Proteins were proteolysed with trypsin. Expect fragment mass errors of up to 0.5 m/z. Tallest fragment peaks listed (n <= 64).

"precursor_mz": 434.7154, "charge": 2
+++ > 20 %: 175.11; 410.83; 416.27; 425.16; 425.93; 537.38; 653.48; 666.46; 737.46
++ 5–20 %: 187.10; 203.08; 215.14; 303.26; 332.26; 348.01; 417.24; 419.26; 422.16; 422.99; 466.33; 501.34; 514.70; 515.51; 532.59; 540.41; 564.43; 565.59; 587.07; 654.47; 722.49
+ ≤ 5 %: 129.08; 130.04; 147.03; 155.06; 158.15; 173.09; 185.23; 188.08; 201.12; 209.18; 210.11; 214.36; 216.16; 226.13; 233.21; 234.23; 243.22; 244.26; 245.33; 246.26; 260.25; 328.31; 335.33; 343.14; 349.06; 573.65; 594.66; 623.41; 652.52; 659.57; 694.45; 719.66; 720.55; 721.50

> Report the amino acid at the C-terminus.
Lysine (K).

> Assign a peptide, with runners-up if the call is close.
MAEAYGVK 0.99

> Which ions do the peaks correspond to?
mz,ion
147.03,y1
175.11,a2
203.08,b2
303.26,y3
332.26,b3
425.93,precursor-H2O^2+
466.33,y4
537.38,y5
623.41,b6
666.46,y6
722.49,b7
737.46,y7

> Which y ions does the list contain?
y1, y3, y4, y5, y6 and y7.